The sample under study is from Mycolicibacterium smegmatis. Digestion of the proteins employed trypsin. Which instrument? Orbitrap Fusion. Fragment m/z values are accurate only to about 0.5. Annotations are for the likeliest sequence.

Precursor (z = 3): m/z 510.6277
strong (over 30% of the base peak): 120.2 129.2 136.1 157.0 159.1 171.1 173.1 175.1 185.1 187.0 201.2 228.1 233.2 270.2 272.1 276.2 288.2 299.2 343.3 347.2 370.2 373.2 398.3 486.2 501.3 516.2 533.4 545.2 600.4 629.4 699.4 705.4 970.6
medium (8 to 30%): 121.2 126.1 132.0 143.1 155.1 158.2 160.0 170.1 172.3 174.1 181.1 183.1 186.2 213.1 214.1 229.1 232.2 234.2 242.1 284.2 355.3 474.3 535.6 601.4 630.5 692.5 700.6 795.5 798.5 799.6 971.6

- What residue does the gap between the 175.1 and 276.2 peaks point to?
  The observed gap, 101.1, agrees with the residue mass of threonine (T), 101.0.

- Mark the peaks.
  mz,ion
175.1,y1
276.2,y2
373.2,y3
501.3,y4
600.4,y5
699.4,y6
798.5,y7
970.6,y9
486.2,y9^2+
535.6,y10^2+
355.3,y3-H2O
233.2,a2
120.2,imm F
601.4,y5 isotope
700.6,y6 isotope
971.6,y9 isotope

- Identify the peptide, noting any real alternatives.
    FLAEVGDVVVKPTR, 99%

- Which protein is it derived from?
  Acetyltransferase, GNAT family (MSMEI_2531, I7G8V0), residues 387 to 400 (shared; other genes: 1).

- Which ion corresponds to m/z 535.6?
  The ion observed at m/z 535.6 is y10^2+. It represents the last 10 residues (VGDVVVKPTR), charge 2+.